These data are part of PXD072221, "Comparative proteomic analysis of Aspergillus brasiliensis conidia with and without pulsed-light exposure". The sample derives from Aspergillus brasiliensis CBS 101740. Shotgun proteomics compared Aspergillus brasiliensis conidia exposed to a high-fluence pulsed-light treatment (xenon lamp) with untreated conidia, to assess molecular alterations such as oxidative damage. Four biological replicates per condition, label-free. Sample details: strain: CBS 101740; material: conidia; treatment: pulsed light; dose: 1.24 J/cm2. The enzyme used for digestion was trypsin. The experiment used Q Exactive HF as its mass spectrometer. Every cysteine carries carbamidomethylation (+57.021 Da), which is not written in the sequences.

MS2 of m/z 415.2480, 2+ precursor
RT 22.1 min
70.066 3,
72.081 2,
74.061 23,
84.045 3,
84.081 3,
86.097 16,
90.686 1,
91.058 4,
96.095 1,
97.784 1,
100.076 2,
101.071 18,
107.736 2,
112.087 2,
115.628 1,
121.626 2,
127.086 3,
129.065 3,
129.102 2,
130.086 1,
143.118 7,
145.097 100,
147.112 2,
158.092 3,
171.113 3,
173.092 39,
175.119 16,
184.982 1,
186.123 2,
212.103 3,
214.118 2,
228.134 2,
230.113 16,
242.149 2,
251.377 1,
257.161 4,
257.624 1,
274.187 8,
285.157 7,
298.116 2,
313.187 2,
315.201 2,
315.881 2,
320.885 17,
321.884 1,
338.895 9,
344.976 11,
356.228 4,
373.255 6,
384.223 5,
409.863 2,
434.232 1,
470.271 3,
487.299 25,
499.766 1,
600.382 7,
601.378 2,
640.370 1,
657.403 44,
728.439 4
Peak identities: 175.12 y1 +R; 274.19 y2 +V; 373.26 y3 +V; 487.30 y4 +N; 600.38 y5 +L; 657.40 y6 +G; 728.44 y7 +A; 173.09 b2 +TA; 230.11 b3 +G; 158.09 y1-NH3; 257.16 y2-NH3; 356.23 y3-NH3; 470.27 y4-NH3; 640.37 y6-NH3; 212.10 b3-H2O; 74.06 a1; 145.10 a2; 101.07 int(AG-CO); 129.07 int(AG); 143.12 int(GL-CO); 171.11 int(GL); 186.12 int(NV-CO); 214.12 int(NV); 228.13 int(LN); 242.15 int(AGL); 285.16 int(GLN); 313.19 int(NVV); 384.22 int(GLNV); 72.08 imm. V; 86.10 imm. L/I; 112.09 imm. R-NH3
Candidate: TAGLNVVR
Estimated confidence: firm
Calculated monoisotopic mass: 828.4818 Da | Precursor error: -0.4 ppm | Backbone bonds with an ion: 7 of 7 | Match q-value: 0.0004 | Neutral mass: 828.481 Da | Residues the ladder does not order: none